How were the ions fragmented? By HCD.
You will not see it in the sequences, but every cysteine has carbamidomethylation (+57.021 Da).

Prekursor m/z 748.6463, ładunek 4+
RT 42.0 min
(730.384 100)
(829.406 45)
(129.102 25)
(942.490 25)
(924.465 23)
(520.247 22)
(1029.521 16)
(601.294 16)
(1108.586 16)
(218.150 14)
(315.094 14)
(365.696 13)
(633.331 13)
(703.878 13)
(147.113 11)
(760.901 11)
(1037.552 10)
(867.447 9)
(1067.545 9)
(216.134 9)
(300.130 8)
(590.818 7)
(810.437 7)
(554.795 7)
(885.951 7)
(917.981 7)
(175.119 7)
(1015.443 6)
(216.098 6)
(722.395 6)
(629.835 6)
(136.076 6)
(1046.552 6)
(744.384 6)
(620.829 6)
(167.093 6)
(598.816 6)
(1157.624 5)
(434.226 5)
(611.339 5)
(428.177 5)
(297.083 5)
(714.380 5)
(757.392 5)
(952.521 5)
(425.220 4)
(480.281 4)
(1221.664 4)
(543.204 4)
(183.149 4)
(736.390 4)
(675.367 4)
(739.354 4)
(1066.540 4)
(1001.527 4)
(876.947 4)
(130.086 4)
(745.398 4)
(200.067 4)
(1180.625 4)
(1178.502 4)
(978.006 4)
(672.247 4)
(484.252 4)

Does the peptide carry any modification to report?
No.

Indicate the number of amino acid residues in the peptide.
A total of 30 residues.

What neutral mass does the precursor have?
Taking the proton mass 1.00728 off the m/z and then multiplying by 4 gives 2990.556 Da.

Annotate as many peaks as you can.
mz,ion
175.119,y1 +R
520.247,y6
633.331,y7 +L
730.384,y8 +P
365.696,y8++
867.447,y9 +H
434.226,y9++
924.465,y10 +G
1037.552,y11 +L
1108.586,y12 +A
554.795,y12++
1221.664,y13 +I
611.339,y13++
675.367,y15++ +GA
703.878,y16++ +G
760.901,y17++ +N
810.437,y18++ +V
917.981,y20++ +TN
601.294,b5
714.380,b6 +L
829.406,b7 +D
942.490,b8 +I
1029.521,b9 +S
1157.624,b10 +K
629.835,b11++ +T
736.390,b13++ +NV
885.951,b17++
978.006,b19++ +IA
425.220,y9-H2O++
620.829,b11-H2O++
876.947,b17-H2O++
1001.527,a9
744.384,prec-NH3++++
216.098,internal TN
216.134,internal SK
300.130,internal NGGA

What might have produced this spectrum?
ERSLDLDISKTNVNGGAIALGHPLGGSGSR 0.99

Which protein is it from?
3-ketoacyl-CoA thiolase, mitochondrial (ACAA2, P42765), residues 331 to 360.

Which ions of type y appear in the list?
y1, y6, y7, y8, y9, y10, y11, y12, y13, y15, y16, y17, y18 and y20.